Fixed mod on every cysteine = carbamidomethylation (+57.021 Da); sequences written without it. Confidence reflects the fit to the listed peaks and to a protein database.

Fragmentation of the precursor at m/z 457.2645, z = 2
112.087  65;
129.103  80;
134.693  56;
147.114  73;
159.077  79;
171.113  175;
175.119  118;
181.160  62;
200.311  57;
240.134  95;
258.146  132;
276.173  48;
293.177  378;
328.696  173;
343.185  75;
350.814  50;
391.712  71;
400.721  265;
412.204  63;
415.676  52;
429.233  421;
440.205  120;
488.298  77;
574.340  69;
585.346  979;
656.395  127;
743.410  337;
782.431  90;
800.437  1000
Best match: IGSAPNAKR 0.99
Modified residues: none; Molecular formula: C38H68N14O12; Calculated monoisotopic mass: 912.5141 Da; Protein match: ATP synthase subunit f, mitochondrial (ATP17, Q06405); Species: Saccharomyces cerevisiae; Specificity: one end was not made by the enzyme; Order taken from the database: N6-K8
Assigned peaks:
112.087 → Imm-R-NH3
159.077 → internal-SA
171.113 → b(2)
175.119 → y(1)
240.134 → b(3)-H2O
258.146 → b(3)
293.177 → y(5)^2+
328.696 → y(6)^2+
391.712 → y(8)-H2O^2+
400.721 → y(8)^2+
488.298 → y(4)
585.346 → y(5)
743.410 → y(7)
782.431 → y(8)-H2O
800.437 → y(8)

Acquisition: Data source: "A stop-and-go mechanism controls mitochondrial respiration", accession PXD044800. Material from Saccharomyces cerevisiae was analysed. Sample details: material: mitochondria. Cleaved with trypsin. For these measurements the instrument was Orbitrap Exploris 480.